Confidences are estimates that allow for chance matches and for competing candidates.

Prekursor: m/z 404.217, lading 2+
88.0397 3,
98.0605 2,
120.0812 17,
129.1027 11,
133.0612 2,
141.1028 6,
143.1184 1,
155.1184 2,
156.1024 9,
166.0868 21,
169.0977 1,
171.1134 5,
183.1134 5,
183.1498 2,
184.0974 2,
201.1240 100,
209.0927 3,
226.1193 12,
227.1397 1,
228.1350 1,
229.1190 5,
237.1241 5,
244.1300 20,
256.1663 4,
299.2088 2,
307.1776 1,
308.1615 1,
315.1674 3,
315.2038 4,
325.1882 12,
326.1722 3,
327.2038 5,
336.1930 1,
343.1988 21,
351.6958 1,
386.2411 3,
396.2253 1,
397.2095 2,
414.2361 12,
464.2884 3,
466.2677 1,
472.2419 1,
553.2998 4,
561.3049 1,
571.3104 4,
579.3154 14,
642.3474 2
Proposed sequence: DIDKVAF
How sure: 0.99
Monoisotopic mass: 806.4174 Da
Residues the ladder does not order: D1-I2
Labelled peaks: y1 +F (166.0868) | y2 +A (237.1241) | y3 +V (336.1930) | y4 +K (464.2884) | y5 +D (579.3154) | b2 +DI (229.1190) | b4 +DK (472.2419) | b5 +V (571.3104) | b6 +A (642.3474) | y5-H2O (561.3049) | b5-H2O (553.2998) | a1 (88.0397) | a2 (201.1240) | int(VA-CO) (143.1184) | int(VA) (171.1134) | int(DK) (244.1300) | int(KVA) (299.2088) | int(DKV) (343.1988) | int(DKVA) (414.2361) | immonium F (120.0812)

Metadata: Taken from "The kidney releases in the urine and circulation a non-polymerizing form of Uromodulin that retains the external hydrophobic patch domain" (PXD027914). The sample derives from Homo sapiens. Experimental condition: method: Orbitrap Fusion Lumos, chymotrypsin digest, EThcD. Digestion was done with chymotrypsin. Fragmentation technique: HCD.